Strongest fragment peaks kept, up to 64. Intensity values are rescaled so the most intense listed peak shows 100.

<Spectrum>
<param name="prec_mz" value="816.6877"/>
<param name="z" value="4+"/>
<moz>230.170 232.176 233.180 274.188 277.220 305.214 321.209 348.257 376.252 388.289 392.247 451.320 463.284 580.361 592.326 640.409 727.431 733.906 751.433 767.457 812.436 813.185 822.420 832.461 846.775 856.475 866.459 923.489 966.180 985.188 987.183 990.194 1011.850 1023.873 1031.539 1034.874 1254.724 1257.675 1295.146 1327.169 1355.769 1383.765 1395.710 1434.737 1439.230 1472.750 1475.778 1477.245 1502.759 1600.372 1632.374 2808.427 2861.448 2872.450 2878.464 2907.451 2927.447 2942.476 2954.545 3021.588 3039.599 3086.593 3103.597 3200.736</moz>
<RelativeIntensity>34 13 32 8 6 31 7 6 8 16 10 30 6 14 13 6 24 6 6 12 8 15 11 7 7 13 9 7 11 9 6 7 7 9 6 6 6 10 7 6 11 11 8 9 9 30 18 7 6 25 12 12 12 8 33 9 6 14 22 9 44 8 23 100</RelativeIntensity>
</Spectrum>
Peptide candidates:
1) (+304.21)-SAETEK(+304.21)EMANM(+15.99)K(+304.21)EEFEK(+304.21), low, 55%
2) (+304.21)-SAETEK(+304.21)EM(+15.99)ANMK(+304.21)EEFEK(+304.21), low, 40%
Protein match: Myosin-1 (Myh1, Q5SX40) | Protein's organism: Mus musculus | Neutral mass: 3262.722 Da
Ions assigned, taking the likeliest candidate:
whole tag: 305.214
y1: 451.320
y3: 727.431
y2: 580.361
b3: 592.326
y4: 856.475
p++: 1632.374
b5: 822.420
a7: 1355.769
b7: 1383.765
b1: 392.247
y9-H2O++: 866.459
p-NH3++++: 812.436
b2: 463.284
b6: 1254.724

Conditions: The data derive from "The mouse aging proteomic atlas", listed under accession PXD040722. Source organism: Mus musculus. Sample details: strain: C57BL/6J; genotype: wild type; mixed in run: ages 6, 15, 24 and 30 months. The peptides result from digestion with trypsin. Instrument of acquisition: Orbitrap Fusion Lumos.